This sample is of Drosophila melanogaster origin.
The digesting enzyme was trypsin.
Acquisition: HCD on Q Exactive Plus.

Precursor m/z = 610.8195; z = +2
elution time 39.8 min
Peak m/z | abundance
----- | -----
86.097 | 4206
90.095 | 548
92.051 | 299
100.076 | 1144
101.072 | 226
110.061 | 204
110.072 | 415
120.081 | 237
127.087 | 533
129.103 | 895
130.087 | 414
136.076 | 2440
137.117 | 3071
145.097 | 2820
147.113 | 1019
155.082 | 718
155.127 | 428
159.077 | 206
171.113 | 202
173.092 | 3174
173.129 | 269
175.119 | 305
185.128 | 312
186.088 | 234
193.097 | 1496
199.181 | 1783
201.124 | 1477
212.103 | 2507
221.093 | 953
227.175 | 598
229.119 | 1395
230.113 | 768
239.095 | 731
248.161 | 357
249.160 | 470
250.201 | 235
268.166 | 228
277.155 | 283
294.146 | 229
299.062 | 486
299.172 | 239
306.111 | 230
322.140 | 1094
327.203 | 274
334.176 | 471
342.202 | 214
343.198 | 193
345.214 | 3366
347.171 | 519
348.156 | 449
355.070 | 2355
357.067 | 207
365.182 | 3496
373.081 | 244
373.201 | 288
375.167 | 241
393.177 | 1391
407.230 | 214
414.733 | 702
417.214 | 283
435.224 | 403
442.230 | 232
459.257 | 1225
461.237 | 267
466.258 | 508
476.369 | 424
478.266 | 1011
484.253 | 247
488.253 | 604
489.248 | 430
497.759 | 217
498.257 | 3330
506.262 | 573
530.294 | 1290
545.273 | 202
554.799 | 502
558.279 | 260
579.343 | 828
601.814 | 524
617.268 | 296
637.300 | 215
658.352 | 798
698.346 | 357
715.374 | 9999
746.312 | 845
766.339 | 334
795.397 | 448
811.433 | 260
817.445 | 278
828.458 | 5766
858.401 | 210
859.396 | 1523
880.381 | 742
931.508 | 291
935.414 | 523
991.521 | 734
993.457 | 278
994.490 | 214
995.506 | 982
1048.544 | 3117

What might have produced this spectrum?
ATGYLGQANPTK
Est. probability: 99%

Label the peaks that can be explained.
- 86.097: immonium L/I
- 101.072: immonium Q
- 129.103: y1-H2O
- 130.087: y1-NH3
- 136.076: immonium Y
- 145.097: a2
- 147.113: y1
- 155.082: b2-H2O
- 159.077: int TG
- 171.113: int LG
- 173.092: b2
- 186.088: int GQ
- 193.097: int GY-CO
- 212.103: b3-H2O
- 221.093: int GY
- 230.113: b3
- 248.161: y2
- 249.160: int YL-CO
- 277.155: int YL
- 299.172: int LGQ
- 322.140: int TGY
- 327.203: y3-H2O
- 334.176: int GYL
- 345.214: y3
- 365.182: a4
- 375.167: b4-H2O
- 393.177: b4
- 414.733: y8++
- 435.224: int TGYL
- 442.230: y4-NH3
- 459.257: y4
- 478.266: a5
- 488.253: b5-H2O
- 506.262: b5
- 530.294: y5
- 545.273: b6-H2O
- 601.814: p-H2O++
- 658.352: y6
- 698.346: y7-NH3
- 715.374: y7
- 811.433: y8-NH3
- 828.458: y8
- 859.396: b9-NH3
- 991.521: y9
- 1048.544: y10

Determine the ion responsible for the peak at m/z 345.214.
At m/z 345.214: y3, corresponding to the last 3 residues (PTK), charge 1+.

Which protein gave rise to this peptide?
Autophagy-related 16, isoform F (Atg16, B7Z0R7), residues 306 to 317; number of other genes with the same peptide: 2.

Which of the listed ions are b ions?
b2, b3, b4 and b5.

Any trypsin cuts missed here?
None were missed.